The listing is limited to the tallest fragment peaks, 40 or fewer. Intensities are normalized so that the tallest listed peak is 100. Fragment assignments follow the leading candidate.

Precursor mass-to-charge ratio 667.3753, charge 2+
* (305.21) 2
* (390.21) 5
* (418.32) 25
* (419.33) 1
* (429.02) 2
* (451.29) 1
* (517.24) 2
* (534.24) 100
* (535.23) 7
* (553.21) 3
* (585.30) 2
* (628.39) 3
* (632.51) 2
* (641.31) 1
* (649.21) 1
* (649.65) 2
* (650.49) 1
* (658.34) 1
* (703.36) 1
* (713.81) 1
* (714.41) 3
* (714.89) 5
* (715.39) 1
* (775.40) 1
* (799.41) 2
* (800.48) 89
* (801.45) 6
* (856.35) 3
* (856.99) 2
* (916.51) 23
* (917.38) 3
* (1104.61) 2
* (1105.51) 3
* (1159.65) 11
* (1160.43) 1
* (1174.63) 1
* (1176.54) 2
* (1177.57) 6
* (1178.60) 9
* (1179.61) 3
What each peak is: y4 534.24; y8 916.51; b1 +[TMTpro]-L 418.32; b3 +PI 628.39; b5 +GD 800.48; b8 +PFD 1159.65; a1 390.21; b1 isotope 419.33; y4 isotope 535.23; y8 isotope 917.38
Peptide: [TMTpro]-LPIGDPFDR [0.99]
Molecular formula: C55[13C]7H97N13[15N]2O17 | Theoretical neutral mass: 1332.7362 Da | Share of listed intensity explained: 79% | Order not fixed by the main ion series: P2-I3, G4-D5, P6-D8

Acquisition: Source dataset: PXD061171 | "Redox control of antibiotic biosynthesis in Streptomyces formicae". Sample source (organism): Streptomyces formicae. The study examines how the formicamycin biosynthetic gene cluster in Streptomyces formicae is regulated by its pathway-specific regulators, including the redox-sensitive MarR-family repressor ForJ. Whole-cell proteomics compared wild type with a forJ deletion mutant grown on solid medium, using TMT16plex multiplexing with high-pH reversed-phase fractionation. Enzymatic digestion was performed using trypsin. Spectra were recorded on Orbitrap Eclipse using CID fragmentation. The fragment scans are low resolution (about ±0.5 m/z).